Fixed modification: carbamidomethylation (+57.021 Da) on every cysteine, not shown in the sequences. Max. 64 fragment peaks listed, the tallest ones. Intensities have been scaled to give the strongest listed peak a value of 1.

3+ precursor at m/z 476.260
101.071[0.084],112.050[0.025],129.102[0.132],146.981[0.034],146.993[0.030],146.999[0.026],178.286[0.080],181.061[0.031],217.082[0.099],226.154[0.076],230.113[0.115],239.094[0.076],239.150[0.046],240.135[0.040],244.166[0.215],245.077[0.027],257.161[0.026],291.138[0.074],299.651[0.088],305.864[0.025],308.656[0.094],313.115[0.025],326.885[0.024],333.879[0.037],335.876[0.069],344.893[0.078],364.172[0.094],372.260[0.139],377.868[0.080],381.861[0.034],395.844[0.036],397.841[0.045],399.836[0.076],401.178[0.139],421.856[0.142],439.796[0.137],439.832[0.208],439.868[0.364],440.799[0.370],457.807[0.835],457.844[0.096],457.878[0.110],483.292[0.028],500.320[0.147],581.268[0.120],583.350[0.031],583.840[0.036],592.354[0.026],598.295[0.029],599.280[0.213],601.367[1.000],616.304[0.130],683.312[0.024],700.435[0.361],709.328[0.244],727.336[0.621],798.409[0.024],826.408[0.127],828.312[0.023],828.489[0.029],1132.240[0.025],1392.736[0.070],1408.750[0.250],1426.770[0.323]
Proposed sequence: DERPTQVTQKPK
ID confidence: 0.99
Mods: none | Molecular formula: C60H103N19O21 | Monoisotopic mass: 1425.7576 Da | Matched intensity: 53% | Bond coverage: 8 of 11 | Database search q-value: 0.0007 | Protein match: non-specific serine/threonine protein kinase (A0A913YCT5) | Residues: 5380-5391 | Precursor neutral mass: 1425.758 Da
Fragment matches: imm(Q) = 101.07, y1-H2O = 129.10, a2 = 217.08, y2-H2O = 226.15, internal TQ = 230.11, y2 = 244.17, b2 = 245.08, internal QK = 257.16, b5-H2O²⁺ = 291.14, b6²⁺ = 364.17, y3 = 372.26, b3 = 401.18, y4-NH3 = 483.29, y4 = 500.32, b5-H2O = 581.27, b5 = 599.28, y5 = 601.37, y6 = 700.44, b6-H2O = 709.33, b6 = 727.34, a7 = 798.41, b7 = 826.41, y7 = 828.49, prec = 1426.77

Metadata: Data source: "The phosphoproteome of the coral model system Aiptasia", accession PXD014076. The sample was taken from Exaiptasia diaphana. Enzyme used for proteolysis: trypsin. Note that fragments of known charge are reported as if singly charged.